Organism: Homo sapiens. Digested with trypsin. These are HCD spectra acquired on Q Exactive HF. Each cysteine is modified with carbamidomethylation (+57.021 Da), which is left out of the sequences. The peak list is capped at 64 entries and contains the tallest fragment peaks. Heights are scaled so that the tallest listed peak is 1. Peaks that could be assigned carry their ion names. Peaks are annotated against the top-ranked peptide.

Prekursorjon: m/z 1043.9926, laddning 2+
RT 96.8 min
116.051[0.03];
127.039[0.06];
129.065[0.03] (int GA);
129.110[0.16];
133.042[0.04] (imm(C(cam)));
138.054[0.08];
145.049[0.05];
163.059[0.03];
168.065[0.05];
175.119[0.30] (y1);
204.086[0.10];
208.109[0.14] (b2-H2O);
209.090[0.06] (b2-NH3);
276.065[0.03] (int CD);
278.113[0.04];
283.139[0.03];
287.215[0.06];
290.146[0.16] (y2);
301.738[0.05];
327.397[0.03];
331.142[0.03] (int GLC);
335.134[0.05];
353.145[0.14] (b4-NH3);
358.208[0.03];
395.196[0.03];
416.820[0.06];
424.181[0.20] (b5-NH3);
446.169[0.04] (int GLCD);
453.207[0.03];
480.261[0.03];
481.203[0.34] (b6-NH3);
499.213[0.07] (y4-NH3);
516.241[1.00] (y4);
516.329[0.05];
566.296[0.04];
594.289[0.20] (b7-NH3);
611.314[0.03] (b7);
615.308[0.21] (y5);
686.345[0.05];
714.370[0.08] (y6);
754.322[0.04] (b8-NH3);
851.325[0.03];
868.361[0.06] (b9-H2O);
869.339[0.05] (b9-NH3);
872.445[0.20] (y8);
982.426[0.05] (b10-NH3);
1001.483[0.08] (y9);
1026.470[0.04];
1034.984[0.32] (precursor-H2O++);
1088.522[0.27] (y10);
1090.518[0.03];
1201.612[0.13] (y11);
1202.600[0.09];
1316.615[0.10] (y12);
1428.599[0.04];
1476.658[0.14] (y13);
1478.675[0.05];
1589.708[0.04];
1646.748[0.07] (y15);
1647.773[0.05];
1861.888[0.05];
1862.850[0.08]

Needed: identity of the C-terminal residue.
It is arginine (R).

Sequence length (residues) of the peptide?
Residues: 20.

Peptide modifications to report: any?
No modifications to list.

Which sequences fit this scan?
QPSGAGLCDISEGTVVPEDR (very strong)

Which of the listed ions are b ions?
b7.